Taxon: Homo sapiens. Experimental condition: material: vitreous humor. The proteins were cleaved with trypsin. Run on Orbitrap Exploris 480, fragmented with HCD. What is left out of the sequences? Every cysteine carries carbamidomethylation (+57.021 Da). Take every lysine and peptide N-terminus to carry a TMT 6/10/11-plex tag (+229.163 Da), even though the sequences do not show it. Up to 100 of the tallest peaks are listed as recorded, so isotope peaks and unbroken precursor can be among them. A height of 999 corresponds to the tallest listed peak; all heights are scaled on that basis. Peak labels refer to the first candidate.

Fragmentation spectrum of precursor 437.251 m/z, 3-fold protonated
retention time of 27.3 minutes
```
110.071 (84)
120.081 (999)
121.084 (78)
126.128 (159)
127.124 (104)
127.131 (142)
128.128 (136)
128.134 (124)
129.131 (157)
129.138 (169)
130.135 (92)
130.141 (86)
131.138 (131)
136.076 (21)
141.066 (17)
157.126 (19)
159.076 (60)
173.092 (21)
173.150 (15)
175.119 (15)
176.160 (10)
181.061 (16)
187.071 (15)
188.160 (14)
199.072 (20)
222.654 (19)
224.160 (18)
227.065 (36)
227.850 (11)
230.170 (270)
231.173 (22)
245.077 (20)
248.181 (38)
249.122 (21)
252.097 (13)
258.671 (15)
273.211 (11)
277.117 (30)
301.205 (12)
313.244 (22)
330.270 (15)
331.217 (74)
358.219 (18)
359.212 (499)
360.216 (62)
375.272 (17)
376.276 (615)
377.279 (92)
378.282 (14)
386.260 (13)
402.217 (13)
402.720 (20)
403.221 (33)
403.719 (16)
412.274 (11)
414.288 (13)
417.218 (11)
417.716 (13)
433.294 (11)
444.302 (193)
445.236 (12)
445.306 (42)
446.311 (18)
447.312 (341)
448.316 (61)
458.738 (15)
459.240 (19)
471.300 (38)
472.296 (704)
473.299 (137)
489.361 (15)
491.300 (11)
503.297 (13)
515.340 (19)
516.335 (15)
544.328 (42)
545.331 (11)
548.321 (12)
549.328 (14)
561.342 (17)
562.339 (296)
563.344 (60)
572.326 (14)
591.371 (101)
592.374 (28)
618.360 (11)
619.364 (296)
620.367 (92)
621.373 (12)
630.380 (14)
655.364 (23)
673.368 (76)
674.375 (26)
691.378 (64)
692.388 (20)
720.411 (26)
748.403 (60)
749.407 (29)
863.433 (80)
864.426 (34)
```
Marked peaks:
imm(F)	120.08
imm(F) isotope	121.08
tag reporter	126.13
tag reporter	127.12
tag reporter	127.13
tag reporter	128.13
tag reporter	128.13
tag reporter	129.13
tag reporter	129.14
tag reporter	130.14
tag reporter	130.14
tag reporter	131.14
int. DA-CO	159.08
int. DA	187.07
y2^2+	224.16
int. ED-H2O	227.07
intact tag	230.17
intact tag isotope	231.17
int. ED	245.08
int. FE-CO	249.12
int. FE	277.12
a1	331.22
b1	359.21
b1 isotope	360.22
y1	376.28
y1 isotope	377.28
y1 2nd isotope	378.28
a2	444.30
a2 isotope	445.31
a2 2nd isotope	446.31
y2	447.31
y2 isotope	448.32
b2	472.30
b2 isotope	473.30
y3-H2O	544.33
y3-H2O isotope	545.33
y3	562.34
y3 isotope	563.34
a3	591.37
a3 isotope	592.37
b3	619.36
b3 isotope	620.37
b3 2nd isotope	621.37
y4-H2O	673.37
y4-H2O isotope	674.38
y4	691.38
y4 isotope	692.39
a4	720.41
b4	748.40
b4 isotope	749.41
b5	863.43
Top candidate: EIFEDAK - 0.99
Calculated monoisotopic mass: 1308.7331 Da
Bonds covered: 6 of 6
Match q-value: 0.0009
Protein's organism: Homo sapiens
Residues the ladder does not order: none